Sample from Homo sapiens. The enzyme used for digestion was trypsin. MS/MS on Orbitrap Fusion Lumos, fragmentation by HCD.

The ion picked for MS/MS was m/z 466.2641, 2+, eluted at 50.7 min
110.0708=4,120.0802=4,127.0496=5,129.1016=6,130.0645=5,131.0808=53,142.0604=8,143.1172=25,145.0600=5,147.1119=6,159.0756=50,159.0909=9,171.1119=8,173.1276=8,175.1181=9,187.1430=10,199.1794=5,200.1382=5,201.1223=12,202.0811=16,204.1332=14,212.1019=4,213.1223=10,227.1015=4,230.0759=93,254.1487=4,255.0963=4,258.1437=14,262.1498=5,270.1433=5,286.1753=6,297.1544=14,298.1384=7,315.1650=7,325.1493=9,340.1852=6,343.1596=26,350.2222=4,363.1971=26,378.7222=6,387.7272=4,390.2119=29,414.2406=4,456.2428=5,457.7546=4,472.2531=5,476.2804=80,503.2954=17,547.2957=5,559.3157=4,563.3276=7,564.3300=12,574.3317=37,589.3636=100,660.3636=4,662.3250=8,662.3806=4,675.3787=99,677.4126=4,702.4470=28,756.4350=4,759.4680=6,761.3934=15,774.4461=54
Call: (+57.02)-DGLILTSR
Conf.: 0.65
Other candidates: D(+57.02)GLILTSR (0.25)
The doubt is over which residue is modified.
Source protein: Parkinson disease protein 7 (PARK7, Q99497); Residues: 149-156; Observed mass: 930.514 Da
Marked peaks for the leading candidate: 175.12 y1+, 262.15 y2+, 363.20 y3+, 476.28 y4+, 589.36 y5+, 702.45 y6+, 759.47 y7+, 230.08 b2+, 343.16 b3+, 456.24 b4+, 325.15 b3-H2O+, 145.06 a1+, 202.08 a2+, 315.17 a3+